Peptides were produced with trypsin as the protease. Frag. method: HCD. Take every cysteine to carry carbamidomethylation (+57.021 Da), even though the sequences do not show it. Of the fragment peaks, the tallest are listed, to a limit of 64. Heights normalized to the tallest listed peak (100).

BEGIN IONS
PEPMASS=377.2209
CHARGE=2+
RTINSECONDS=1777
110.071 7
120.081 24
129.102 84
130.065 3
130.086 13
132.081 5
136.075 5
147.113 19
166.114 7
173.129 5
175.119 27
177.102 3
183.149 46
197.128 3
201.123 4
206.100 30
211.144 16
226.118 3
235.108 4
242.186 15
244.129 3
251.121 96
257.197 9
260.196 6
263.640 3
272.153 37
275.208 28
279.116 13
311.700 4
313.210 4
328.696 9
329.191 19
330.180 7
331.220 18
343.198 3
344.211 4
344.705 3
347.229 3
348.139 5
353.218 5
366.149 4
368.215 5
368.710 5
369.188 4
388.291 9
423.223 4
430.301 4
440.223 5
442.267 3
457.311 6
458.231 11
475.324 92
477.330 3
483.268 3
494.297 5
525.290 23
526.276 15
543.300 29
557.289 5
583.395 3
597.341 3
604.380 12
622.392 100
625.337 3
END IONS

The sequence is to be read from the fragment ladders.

At charge 2+, a precursor m/z of 377.2209 gives a neutral mass of 752.427 Da.

y ladder, read from the C-terminal end, beginning with water plus a proton (19.018):
y1 147.113: +128.095 = K
y2 275.208: +128.095 = K
y3 388.291: +113.083 = L/I
y4 475.324: +87.033 = S
y5 622.392: +147.068 = F
Difference between MH+ and the last y ion: 131.04 = M

Beginning at a proton (1.007), read the b ions from the N-terminus:
b2 279.116: +278.109 = possibly D + Y, or F + M
b3 366.149: +87.033 = S
The last b ion falls 369.27 short of MH+ minus water, which corresponds to a gap that this step does not resolve

matched_peptide = MFSLKK; calculated_mass = 752.425 Da. Telling L from I takes more than these masses.

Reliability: near certain
Fragment matches:
- y1+, 147.11
- y2+, 275.21
- y3+, 388.29
- y4+, 475.32
- y5+, 622.39
- y5++, 311.70
- b2+, 279.12
- b3+, 366.15
- y1-H2O+, 129.10
- y1-NH3+, 130.09
- y2-H2O+, 257.20
- y4-H2O+, 457.31
- y5-H2O+, 604.38
- b3-H2O+, 348.14
- a2+, 251.12
- prec-H2O++, 368.22
- prec-NH3++, 368.71
- int SL-CO, 173.13
- int SL, 201.12
- int FS, 235.11
- int LK, 242.19
- Imm-F, 120.08